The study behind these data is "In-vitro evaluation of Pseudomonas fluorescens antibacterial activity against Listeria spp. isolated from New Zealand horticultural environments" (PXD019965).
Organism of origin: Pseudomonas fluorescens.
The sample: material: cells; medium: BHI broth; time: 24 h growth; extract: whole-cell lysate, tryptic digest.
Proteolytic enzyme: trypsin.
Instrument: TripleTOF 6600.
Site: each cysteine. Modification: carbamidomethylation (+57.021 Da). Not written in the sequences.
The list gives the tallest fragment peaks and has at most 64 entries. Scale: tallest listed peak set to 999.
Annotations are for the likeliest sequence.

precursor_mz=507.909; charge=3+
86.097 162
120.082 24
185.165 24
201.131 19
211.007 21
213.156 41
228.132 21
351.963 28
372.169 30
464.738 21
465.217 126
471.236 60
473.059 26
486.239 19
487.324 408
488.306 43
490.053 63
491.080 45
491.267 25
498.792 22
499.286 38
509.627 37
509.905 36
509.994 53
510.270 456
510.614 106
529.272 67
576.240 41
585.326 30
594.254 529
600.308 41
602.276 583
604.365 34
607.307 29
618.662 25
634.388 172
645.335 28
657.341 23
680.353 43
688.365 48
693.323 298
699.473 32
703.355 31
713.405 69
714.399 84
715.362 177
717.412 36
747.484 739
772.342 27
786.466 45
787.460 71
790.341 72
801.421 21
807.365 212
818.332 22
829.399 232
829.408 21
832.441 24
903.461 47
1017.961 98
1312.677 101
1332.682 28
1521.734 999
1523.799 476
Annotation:
465.22  y4
594.25  y5 +E
693.32  y6 +V
807.37  y7 +N
372.17  b3 +AHY
471.24  b4 +V
602.28  b5 +M
715.36  b6 +L
829.40  b7 +N
464.74  b8^2+ +V
576.24  y5-H2O
790.34  y7-NH3
86.10  Imm-L/I
Likeliest peptide: AHYVMLNVECTGK
Conf.: firm
Mods: only the fixed ones | Elemental formula: C65H104N18O20S2 | Monoisotopic mass: 1520.7116 Da | Share of listed intensity explained: 33% | Cleavages seen: 7 of 12 | Precursor neutral mass: 1520.705 Da